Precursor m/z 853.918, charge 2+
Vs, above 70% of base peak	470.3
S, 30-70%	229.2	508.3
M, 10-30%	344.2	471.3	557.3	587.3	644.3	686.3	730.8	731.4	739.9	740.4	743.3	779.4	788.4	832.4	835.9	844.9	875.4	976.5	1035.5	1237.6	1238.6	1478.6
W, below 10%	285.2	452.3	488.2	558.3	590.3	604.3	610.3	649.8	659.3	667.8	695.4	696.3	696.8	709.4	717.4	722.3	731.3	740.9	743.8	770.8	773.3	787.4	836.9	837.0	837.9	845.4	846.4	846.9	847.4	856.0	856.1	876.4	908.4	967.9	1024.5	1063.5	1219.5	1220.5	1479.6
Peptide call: TIEMNKSATSSSPGSPL, probability 0.99
Modified residues: none
Cleavages seen: 11 of 16
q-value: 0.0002
Protein match: Plasma membrane calcium-transporting ATPase 1 (ATP2B1, P20020)
Position in protein: 1197-1213
Species: Homo sapiens
Observed mass: 1705.821 Da
Order not fixed by the main ion series: T1-E3, M4-K6, S7-A8
Fragment matches:
229.2: y2
344.2: b3
452.3: y5-H2O
470.3: y5
471.3: y5 13C
557.3: y6
558.3: y6 13C
644.3: y7
667.8: b13++
696.3: b14++
717.4: b6
731.4: y8
739.9: b15++
787.4: b7-NH3
788.4: b16++
832.4: y9
844.9: precursor-H2O++
875.4: b8
876.4: b8 13C
976.5: b9
1063.5: b10
1219.5: b12-H2O
1220.5: b12-NH3
1237.6: b12
1238.6: b12 13C
1478.6: b15
1479.6: b15 13C

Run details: Species sampled: Homo sapiens. Experimental condition: material: neural retina; clinical group: healthy (no visual impairment). Digestion of the proteins employed chymotrypsin. Tandem mass spectra were obtained on timsTOF Pro 2. Fragment tolerance: 0.5 m/z.